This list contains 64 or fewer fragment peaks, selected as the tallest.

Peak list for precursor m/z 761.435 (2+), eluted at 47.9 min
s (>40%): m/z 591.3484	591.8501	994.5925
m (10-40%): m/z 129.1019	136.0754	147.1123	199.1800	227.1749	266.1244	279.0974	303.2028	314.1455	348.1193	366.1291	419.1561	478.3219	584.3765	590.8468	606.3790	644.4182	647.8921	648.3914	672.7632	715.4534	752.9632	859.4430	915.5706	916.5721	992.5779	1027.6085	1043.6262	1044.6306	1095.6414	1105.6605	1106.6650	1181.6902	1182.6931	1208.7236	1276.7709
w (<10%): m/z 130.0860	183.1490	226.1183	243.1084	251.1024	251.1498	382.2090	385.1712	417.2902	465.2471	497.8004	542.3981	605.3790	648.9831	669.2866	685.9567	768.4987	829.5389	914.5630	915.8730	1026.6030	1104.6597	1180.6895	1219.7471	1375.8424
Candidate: AGNALTPELAPVQIK 0.99
Theoretical neutral mass: 1520.8562 Da
Matched intensity: 25%
Bond coverage: 7 of 14
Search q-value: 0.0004
Protein's organism: Homo sapiens
Identified fragments: 129.10 y1-H2O, 130.09 y1-NH3, 147.11 y1, 243.11 b3, 314.15 b4, 497.80 y9++, 584.38 y5, 768.50 y7, 994.59 y9, 1095.64 y10, 1208.72 y11

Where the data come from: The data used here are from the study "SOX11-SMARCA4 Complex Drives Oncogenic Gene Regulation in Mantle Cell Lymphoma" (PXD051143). organism=Homo sapiens. Sample conditions: strain: JVM2; material: nuclear protein extract; genotype: BioID2-SOX11 fusion; treatment: doxycycline 0.1 ug/mL and biotin 50 uM; time: 24 h; extract: streptavidin pull-down of biotinylated proteins. Peptides were generated by digestion with trypsin. Spectra were recorded on Orbitrap Fusion Lumos using HCD fragmentation.